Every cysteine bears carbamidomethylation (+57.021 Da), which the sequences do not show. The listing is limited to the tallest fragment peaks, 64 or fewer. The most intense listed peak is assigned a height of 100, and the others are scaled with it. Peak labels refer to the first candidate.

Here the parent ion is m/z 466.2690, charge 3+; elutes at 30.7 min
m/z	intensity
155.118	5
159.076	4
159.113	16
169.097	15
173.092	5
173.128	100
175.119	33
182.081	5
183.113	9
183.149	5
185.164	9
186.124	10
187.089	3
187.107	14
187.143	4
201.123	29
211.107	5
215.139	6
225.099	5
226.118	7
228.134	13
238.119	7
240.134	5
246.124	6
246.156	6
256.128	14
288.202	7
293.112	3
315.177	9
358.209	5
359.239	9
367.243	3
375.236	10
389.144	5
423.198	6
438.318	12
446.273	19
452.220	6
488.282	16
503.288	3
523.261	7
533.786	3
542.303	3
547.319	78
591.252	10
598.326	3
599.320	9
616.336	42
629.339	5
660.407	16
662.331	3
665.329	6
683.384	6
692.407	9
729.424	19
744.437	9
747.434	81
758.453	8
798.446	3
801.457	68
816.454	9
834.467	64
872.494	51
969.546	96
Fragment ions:
- y1 +R, 175.12
- y2 +A, 246.16
- y3 +L, 359.24
- y4 +E, 488.28
- y5 +Q, 616.34
- y6 +K, 744.44
- y7 +G, 801.46
- y8 +A, 872.49
- y9 +P, 969.55
- y10²⁺ +N, 542.30
- b2 +SL, 201.12
- y5-H2O, 598.33
- y5-NH3, 599.32
- y10-NH3²⁺, 533.79
- b2-H2O, 183.11
- a2, 173.13
- internal PA, 169.10
- internal GK, 186.12
- internal PAG, 226.12
- internal LN, 228.13
Potential peptides:
* SLLNPAGKQELAR (99%)
Mods: none
Chemical formula: C60H105N19O19
Calculated monoisotopic mass: 1395.7834 Da
Mass error: +1.3 ppm
Matched intensity: 50%
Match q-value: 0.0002

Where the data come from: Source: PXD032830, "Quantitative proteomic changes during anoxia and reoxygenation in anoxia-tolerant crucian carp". The digestion used trypsin. Instrument | Q Exactive.